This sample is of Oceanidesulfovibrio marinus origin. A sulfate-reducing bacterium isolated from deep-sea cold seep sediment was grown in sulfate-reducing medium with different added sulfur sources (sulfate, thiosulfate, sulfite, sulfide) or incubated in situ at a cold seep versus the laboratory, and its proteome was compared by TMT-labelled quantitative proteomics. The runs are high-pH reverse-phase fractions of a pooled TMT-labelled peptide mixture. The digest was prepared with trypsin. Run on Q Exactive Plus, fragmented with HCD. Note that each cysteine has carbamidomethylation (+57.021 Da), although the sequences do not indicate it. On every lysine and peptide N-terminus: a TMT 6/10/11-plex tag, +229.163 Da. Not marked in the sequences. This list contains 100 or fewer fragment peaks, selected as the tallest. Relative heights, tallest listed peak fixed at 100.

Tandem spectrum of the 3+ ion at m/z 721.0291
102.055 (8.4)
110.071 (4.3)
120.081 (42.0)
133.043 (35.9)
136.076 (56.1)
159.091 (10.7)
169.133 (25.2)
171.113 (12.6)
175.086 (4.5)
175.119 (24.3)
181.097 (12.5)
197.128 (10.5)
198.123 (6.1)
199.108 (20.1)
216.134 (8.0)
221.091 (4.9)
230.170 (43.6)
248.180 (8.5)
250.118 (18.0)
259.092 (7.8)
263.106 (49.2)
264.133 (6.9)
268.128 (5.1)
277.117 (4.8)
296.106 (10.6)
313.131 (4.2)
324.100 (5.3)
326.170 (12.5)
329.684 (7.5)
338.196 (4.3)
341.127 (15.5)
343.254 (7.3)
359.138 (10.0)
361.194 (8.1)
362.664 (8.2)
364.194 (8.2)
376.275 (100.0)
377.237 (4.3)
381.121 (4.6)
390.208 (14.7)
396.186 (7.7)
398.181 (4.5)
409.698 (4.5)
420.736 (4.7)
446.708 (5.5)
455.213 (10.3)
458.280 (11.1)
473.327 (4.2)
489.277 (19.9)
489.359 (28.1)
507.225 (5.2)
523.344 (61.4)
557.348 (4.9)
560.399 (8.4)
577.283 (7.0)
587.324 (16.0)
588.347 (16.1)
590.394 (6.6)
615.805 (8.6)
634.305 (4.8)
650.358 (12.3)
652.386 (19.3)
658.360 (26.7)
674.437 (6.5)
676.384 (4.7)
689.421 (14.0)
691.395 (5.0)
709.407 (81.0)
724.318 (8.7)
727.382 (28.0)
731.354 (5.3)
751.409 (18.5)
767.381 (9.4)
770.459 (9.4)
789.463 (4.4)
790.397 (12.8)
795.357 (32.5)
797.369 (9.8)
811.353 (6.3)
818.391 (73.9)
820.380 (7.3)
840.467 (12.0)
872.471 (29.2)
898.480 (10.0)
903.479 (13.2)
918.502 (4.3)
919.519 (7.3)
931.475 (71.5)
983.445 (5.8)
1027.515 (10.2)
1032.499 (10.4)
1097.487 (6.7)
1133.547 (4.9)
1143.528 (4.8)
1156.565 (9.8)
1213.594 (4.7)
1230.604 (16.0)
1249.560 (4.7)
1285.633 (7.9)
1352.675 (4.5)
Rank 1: IDEACLPTCYGEFK - very strong
Modifications: only the fixed ones
Molecular formula: C90[13C]8H151N19[15N]2O29S2
Theoretical neutral mass: 2160.0637 Da
Intensity explained: 56%
Bonds covered: 13 of 13
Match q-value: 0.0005
Protein match: Riboflavin biosynthesis protein RibBA (ribBA, A0A6M4X8P4)
Residues: 210-223
Taxon: Oceanidesulfovibrio marinus
Measured neutral mass: 2160.065 Da
Order not fixed by the main ion series: none
Peak annotations:
102.055,immonium E
120.081,immonium F
133.043,immonium C(cam)
136.076,immonium Y
171.113,PT-CO internal
181.097,PT-H2O internal
199.108,PT internal
221.091,YG internal
230.170,whole tag
277.117,EF internal
296.106,CY-CO internal
324.100,CY internal
341.127,PTC-H2O internal
343.254,b1
359.138,PTC internal
376.275,y1
381.121,CYG internal
458.280,b2
523.344,y2
587.324,b3
615.805,y8++
652.386,y3
658.360,b4
691.395,y4-H2O
709.407,y4
790.397,a5
818.391,b5
872.471,y5
903.479,a6
931.475,b6
1032.499,y6
1133.547,y7
1230.604,y8